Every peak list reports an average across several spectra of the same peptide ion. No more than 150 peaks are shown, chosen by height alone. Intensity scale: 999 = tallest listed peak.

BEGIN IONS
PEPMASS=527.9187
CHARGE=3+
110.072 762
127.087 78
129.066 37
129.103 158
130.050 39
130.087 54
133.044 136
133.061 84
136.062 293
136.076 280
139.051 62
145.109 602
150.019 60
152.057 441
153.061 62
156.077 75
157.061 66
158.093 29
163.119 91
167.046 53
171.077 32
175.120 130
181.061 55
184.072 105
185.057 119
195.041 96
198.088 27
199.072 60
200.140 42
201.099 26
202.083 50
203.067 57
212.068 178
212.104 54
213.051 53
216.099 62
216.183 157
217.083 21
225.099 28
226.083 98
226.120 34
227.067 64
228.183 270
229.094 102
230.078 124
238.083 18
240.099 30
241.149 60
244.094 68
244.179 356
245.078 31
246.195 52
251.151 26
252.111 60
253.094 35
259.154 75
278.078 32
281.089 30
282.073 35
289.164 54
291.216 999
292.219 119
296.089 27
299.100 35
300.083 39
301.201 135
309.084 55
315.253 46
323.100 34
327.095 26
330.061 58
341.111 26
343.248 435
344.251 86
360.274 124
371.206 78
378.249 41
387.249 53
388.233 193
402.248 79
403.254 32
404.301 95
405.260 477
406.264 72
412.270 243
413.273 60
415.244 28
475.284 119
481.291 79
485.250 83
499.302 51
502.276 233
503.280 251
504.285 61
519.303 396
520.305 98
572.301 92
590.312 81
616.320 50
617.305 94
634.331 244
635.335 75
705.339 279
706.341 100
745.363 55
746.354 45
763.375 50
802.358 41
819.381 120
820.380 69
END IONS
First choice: (+144.10)-VVC(+57.02)SDNEDNNK(+144.10) (0.99)
PTMs: an iTRAQ 4-plex tag on the N-terminus, carbamidomethylation on C3 and an iTRAQ 4-plex tag on K11
Chemical formula: C57[13C]6H104N18[15N]2O25S
Theoretical neutral mass: 1580.7344 Da
Share of listed intensity explained: 55%
Backbone bonds with an ion: 10 of 10
Residues whose order the peaks leave open: none
Interpreted peaks: {"133.044": "immonium C(cam)", "145.109": "tag ion", "185.057": "internal SD-H2O", "201.099": "internal NN-CO", "202.083": "internal DN-CO", "203.067": "internal SD", "216.099": "internal NE-CO", "216.183": "a(1)+", "217.083": "internal ED-CO", "226.083": "internal NE-H2O", "227.067": "internal ED-H2O", "229.094": "internal NN", "230.078": "internal DN", "244.094": "internal NE", "244.179": "b(1)+", "245.078": "internal ED", "291.216": "y(1)+", "292.219": "y(1)+ 13C", "315.253": "a(2)+", "343.248": "b(2)+", "344.251": "b(2)+ 13C", "387.249": "y(2)-H2O+", "388.233": "y(2)-NH3+", "405.260": "y(2)+", "406.264": "y(2)+ 13C", "475.284": "a(3)+", "502.276": "y(3)-NH3+", "503.280": "b(3)+", "504.285": "b(3)+ 13C", "519.303": "y(3)+", "520.305": "y(3)+ 13C", "572.301": "b(4)-H2O+", "590.312": "b(4)+", "616.320": "y(4)-H2O+", "617.305": "y(4)-NH3+", "634.331": "y(4)+", "635.335": "y(4)+ 13C", "705.339": "b(5)+", "706.341": "b(5)+ 13C", "745.363": "y(5)-H2O+", "746.354": "y(5)-NH3+", "763.375": "y(5)+", "802.358": "b(6)-NH3+", "819.381": "b(6)+", "820.380": "b(6)+ 13C"}

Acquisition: The biological material was derived from Plasmodium falciparum. Fragmentation: HCD.